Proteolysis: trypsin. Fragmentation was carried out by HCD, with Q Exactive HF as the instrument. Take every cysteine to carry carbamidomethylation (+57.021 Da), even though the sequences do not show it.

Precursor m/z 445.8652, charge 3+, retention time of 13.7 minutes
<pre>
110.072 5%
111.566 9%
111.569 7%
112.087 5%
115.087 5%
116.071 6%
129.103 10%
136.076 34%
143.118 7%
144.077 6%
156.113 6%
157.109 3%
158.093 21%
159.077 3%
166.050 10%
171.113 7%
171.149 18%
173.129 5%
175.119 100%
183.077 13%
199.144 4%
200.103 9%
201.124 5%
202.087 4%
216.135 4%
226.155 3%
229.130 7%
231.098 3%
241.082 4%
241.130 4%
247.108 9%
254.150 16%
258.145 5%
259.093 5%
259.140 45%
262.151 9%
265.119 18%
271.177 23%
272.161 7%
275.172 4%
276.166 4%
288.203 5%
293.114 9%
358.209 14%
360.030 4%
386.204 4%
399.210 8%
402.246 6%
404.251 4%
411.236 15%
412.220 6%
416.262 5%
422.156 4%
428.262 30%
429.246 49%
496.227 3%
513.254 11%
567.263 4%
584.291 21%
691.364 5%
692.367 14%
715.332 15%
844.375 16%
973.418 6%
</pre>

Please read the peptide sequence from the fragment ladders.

Precursor at m/z 445.8652 and 3+, hence neutral mass 1334.574 Da.

Take water plus a proton (19.018) as the start and read the y series from the C-terminus:
y1 175.119: +156.101 = R
y2 262.151: +87.032 = S
y3 399.210: +137.059 = H
y4 513.254: +114.044 = N
y5 584.291: +71.037 = A
y6 715.332: +131.041 = M
y7 844.375: +129.043 = E
y8 973.418: +129.043 = E
Final y -> MH+: 362.16 = an unassigned stretch

Result: [362.16]EEMANHSR, incomplete where a mass is shown.

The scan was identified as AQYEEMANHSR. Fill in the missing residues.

The gap of 362.16 is AQY, calculated 362.159.
The peptide's calculated mass is 1334.567 Da.

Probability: 99%
Peak annotations: H immonium = 110.072, R-NH3 immonium = 112.087, Y immonium = 136.076, y1-H2O = 157.109, y1-NH3 = 158.093, y1 = 175.119, b2-NH3 = 183.077, b2 = 200.103, y2 = 262.151, y3 = 399.210, internal YEE = 422.156, y4-NH3 = 496.227, y4 = 513.254, y5-NH3 = 567.263, y5 = 584.291, y6 = 715.332, y7 = 844.375, y8 = 973.418